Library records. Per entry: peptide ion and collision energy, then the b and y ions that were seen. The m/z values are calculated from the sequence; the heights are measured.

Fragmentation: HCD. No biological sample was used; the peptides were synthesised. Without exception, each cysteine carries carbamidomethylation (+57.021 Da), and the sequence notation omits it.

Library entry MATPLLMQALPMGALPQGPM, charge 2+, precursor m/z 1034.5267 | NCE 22
247.111 17 (y2)
304.133 12 (y3)
401.185 2 (b4)
432.191 2 (y4)
514.269 2 (b5)
529.244 100 (y5)
627.353 6 (b6)
642.328 10 (y6)
758.394 5 (b7)
770.387 3 (y8)
886.453 5 (b8)
957.490 15 (b9)
998.480 83 (y10)
1070.574 43 (b10)
1111.564 8 (y11)
1182.601 3 (y12)
1298.667 2 (b12)
1310.660 4 (y13)
1426.725 5 (b14)
1441.700 2 (y14)
1539.810 17 (b15)
1764.921 1 (y17)
1821.942 2 (b18)

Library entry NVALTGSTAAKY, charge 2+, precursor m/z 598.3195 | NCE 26
182.081 31 (y1)
214.119 53 (b2)
285.156 34 (b3)
310.176 8 (y2)
381.213 3 (y3)
398.240 7 (b4)
499.287 4 (b5)
553.298 3 (y5)
640.330 4 (y6)
697.352 18 (y7)
798.399 43 (y8)
886.463 3 (b10)
911.483 38 (y9)
982.520 100 (y10)

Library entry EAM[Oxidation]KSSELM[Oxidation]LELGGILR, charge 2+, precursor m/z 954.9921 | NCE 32
175.119 68 (y1)
201.087 26 (b2)
288.203 22 (y2)
348.122 45 (b3)
401.287 7 (y3)
458.309 22 (y4)
476.217 12 (b4)
515.330 93 (y5)
563.249 21 (b5)
628.414 100 (y6)
650.281 7 (b6)
757.457 84 (y7)
779.324 11 (b7)
781.435 45 (y14^2)
854.952 17 (y15^2)
870.541 84 (y8)
890.471 14 (y16^2)
892.408 8 (b8)
1017.576 46 (y9)
1130.660 38 (y10)
1152.527 3 (b10)
1259.703 22 (y11)
1346.735 57 (y12)
1433.767 84 (y13)
1561.862 17 (y14)